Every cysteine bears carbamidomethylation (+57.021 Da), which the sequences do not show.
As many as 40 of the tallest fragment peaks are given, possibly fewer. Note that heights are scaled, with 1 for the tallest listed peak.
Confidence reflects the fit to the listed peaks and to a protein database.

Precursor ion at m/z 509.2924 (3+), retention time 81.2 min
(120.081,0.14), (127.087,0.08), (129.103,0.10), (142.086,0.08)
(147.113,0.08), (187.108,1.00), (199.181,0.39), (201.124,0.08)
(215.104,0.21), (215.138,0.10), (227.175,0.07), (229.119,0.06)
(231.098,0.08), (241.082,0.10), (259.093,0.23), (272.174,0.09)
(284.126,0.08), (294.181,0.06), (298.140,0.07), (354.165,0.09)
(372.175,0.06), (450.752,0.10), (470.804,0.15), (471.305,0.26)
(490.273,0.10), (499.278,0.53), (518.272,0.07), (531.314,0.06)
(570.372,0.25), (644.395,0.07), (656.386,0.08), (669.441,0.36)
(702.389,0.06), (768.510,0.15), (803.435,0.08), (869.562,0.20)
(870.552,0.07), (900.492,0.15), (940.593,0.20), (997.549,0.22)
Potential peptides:
1. DVEEIATVVVAKPR	confident
Monoisotopic mass: 1524.8512 Da
Precursor mass error: +2.8 ppm
Backbone bonds with an ion: 8 of 13
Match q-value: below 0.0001
Protein match: Protein LLP homolog (Llph, Q9D945)
Position in protein: 43-56
Protein's organism: Mus musculus
Observed mass: 1524.855 Da
Annotation: {"187.108": "a2", "669.441": "y6", "471.305": "y4", "570.372": "y5", "259.093": "int. EE", "215.104": "b2", "869.562": "y8", "940.593": "y9", "768.510": "y7", "470.804": "y9^2", "241.082": "int. EE-H2O", "272.174": "y2", "354.165": "int. EEI-H2O", "231.098": "int. EE-CO", "656.386": "y12^2", "201.124": "int. TV", "229.119": "int. VE", "372.175": "int. EEI"}

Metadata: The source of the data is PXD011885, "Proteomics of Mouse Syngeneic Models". The sample is from Mus musculus. Conditions of this sample: strain: F9; tumor type: teratocarcinoma; extract: membrane-enriched fraction. Digested with trypsin. Peptides were fragmented with HCD and the spectra were recorded on Q Exactive.